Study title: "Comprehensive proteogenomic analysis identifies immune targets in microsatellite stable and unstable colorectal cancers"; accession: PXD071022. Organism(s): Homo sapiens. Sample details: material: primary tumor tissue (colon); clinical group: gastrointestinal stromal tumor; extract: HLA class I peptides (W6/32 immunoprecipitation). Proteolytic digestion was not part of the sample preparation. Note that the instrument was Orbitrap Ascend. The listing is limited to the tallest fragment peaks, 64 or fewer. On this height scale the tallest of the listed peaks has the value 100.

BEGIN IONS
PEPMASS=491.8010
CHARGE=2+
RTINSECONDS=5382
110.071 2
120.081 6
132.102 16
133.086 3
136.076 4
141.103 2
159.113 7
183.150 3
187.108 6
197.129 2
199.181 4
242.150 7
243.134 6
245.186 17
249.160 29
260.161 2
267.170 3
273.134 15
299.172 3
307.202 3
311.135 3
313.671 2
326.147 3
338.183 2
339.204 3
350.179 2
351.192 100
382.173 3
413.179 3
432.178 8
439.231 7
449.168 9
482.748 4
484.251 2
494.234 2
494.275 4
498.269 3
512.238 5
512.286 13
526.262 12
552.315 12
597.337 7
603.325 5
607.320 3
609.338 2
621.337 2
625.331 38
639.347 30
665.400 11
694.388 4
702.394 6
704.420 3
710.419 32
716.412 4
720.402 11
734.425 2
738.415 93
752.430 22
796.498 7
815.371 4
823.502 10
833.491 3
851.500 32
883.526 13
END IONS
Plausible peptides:
#1 VSTSHLLIL - 0.99
Modified residues: none
Formula: C45H79N11O13
Calculated monoisotopic mass: 981.5859 Da
Error: +1.6 ppm
Matched intensity: 46%
Bonds covered: 5 of 8
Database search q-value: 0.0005
From protein: Dolichyl-diphosphooligosaccharide--protein glycosyltransferase subunit 1 (RPN1, P04843)
Position in protein: 300-308
Organism: Homo sapiens
Residues the ladder does not order: T3-L6
Annotated peaks:
  738.415 b7
  625.331 b6
  851.500 b8
  710.419 a7
  245.186 y2
  132.102 y1
  883.526 y8
  720.402 b7-H2O
  823.502 a8
  796.498 y7
  439.231 int. TSHL
  597.337 a6
  159.113 a2
  187.108 b2
  413.179 int. STSH
  326.147 int. TSH
  833.491 b8-H2O
  607.320 b6-H2O
  494.234 b5-H2O
  260.161 a3
  338.183 int. SHL
  110.071 immonium H